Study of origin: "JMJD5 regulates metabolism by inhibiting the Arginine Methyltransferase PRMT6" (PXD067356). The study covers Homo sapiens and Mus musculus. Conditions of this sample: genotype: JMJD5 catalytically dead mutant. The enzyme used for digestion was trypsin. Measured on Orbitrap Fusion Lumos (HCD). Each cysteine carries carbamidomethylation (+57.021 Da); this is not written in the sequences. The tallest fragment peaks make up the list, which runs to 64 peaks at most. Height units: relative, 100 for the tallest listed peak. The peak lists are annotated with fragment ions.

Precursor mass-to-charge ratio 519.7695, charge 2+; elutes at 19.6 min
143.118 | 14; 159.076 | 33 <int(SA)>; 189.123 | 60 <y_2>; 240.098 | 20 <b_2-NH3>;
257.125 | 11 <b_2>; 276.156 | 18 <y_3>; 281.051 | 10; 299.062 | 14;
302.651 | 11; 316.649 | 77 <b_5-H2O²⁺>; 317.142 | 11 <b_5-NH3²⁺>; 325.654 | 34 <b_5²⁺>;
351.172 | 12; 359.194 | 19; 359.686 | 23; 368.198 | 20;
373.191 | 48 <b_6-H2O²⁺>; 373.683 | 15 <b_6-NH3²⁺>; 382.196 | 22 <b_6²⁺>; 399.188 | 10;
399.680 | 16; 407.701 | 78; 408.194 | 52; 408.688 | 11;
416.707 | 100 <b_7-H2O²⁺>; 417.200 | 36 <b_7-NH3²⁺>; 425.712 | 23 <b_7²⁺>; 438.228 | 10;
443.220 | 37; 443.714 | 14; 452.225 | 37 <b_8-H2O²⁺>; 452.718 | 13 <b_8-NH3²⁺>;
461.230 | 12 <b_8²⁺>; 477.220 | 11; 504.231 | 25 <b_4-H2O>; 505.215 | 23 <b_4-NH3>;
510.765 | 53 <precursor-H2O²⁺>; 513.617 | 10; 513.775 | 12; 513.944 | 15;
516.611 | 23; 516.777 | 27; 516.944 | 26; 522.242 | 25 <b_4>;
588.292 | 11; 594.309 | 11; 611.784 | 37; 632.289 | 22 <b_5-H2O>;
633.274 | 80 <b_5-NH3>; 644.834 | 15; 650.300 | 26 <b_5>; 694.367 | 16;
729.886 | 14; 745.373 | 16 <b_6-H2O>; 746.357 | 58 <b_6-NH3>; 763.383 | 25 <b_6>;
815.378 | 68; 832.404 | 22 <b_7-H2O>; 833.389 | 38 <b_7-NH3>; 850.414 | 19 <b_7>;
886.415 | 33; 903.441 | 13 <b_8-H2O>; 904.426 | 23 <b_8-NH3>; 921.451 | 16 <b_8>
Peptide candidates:
1. QQQHQLSAV (prob. 0.99)
Mods: none; Bonds covered: 6 of 8; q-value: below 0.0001; Source protein: DISP complex protein LRCH3 (LRCH3, Q96II8); Precursor neutral mass: 1037.524 Da